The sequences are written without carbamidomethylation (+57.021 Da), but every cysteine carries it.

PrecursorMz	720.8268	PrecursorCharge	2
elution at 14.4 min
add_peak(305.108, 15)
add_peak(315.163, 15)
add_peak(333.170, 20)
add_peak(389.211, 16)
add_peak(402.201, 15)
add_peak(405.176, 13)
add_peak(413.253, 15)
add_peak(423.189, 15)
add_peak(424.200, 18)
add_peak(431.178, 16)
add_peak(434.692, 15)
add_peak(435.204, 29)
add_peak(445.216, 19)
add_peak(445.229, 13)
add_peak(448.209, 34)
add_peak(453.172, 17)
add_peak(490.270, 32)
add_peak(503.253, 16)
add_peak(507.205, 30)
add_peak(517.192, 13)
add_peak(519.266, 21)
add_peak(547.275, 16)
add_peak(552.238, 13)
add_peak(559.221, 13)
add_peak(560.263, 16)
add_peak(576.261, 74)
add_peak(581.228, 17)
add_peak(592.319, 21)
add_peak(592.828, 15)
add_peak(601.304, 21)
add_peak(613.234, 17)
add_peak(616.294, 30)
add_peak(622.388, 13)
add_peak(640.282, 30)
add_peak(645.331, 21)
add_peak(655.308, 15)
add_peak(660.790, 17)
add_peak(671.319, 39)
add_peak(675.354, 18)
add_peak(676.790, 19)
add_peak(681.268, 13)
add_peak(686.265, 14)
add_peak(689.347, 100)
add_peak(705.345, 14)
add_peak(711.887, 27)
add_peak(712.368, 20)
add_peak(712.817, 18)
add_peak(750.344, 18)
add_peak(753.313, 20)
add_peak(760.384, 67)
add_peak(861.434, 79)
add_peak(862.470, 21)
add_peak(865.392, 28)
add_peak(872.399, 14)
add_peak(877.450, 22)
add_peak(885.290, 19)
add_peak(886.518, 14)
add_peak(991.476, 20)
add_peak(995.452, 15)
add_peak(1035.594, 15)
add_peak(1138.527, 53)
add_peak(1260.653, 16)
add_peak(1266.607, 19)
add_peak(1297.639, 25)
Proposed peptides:
- SSEFETAIQN(+0.98)GEK [uncertain, 55%]
Assigned peaks: 689.347 = y6, 861.434 = y8, 576.261 = y5, 760.384 = y7, 448.209 = y4, 507.205 = internal-EFET, 865.392 = b8, 1266.607 = y11, 560.263 = y10-18^2+, 431.178 = y4-17, 315.163 = y3-18, 681.268 = b6

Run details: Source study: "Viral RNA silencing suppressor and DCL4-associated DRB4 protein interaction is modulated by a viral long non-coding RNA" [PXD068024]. Taxon: Nicotiana benthamiana. Conditions of this sample: material: leaf; treatment: TurboID-EYFP-p14 (bait); extract: streptavidin enrichment of biotinylated proteins; dose: 200 µM biotin; time: 40 h post-infiltration plus 6 h biotin; method: timsTOF Pro 2, DDA. The digesting enzyme was trypsin.